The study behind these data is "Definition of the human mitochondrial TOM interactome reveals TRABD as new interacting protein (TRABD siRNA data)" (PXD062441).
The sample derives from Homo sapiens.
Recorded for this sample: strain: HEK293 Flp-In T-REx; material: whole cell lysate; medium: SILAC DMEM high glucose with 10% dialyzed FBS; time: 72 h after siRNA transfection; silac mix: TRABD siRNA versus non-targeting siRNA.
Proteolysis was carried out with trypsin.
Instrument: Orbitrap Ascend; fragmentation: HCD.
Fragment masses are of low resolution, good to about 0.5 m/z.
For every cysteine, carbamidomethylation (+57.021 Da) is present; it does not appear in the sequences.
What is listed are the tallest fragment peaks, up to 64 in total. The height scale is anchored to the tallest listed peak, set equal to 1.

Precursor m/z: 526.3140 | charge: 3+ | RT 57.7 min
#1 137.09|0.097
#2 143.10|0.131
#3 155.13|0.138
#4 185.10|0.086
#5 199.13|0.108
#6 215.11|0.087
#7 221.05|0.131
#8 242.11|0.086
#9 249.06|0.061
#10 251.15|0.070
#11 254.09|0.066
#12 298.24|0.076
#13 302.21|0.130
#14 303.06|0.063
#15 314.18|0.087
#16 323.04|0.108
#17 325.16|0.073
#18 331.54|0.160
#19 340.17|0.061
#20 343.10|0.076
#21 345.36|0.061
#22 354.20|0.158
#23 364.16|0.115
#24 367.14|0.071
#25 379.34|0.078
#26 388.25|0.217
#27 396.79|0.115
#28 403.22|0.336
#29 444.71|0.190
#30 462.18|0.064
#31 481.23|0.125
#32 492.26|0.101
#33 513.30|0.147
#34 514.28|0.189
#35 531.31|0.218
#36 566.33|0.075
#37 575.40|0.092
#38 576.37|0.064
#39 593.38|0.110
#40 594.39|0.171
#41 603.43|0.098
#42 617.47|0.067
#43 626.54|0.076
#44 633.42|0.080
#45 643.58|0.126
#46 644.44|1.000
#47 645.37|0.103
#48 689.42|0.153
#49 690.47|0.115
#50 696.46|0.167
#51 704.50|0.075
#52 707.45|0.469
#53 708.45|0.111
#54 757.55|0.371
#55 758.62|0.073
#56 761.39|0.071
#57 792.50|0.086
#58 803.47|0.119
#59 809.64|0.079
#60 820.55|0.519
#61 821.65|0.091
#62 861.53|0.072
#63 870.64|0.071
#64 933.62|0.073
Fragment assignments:
y1-18	137.09
y1	155.13
a2	199.13
y2	302.21
b6-18(2+)	345.36
b6(2+)	354.20
b3	364.16
y6(2+)	379.34
y3	403.22
b4	492.26
y4-18	513.30
y4-17	514.28
y4	531.31
b5-18	575.40
b5	593.38
y5	644.44
y5+i	645.37
b6-18	689.42
b6	707.45
b6+i	708.45
y6	757.55
y6+i	758.62
b7-17	803.47
b7	820.55
b7+i	821.65
y7	870.64
b8	933.62
Top candidate: LIHQTNLILQTFK[Label:13C(6)15N(2)]
How sure: 0.99
Lower-ranked matches: none in contention
PTMs: a heavy SILAC label on K13 | Calculated monoisotopic mass: 1575.9228 Da | Matched intensity: 59% | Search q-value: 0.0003 | Protein: Programmed cell death protein 10 (PDCD10, Q9BUL8) | Species: Homo sapiens | Neutral mass: 1575.920 Da | Order taken from the database: L1-H3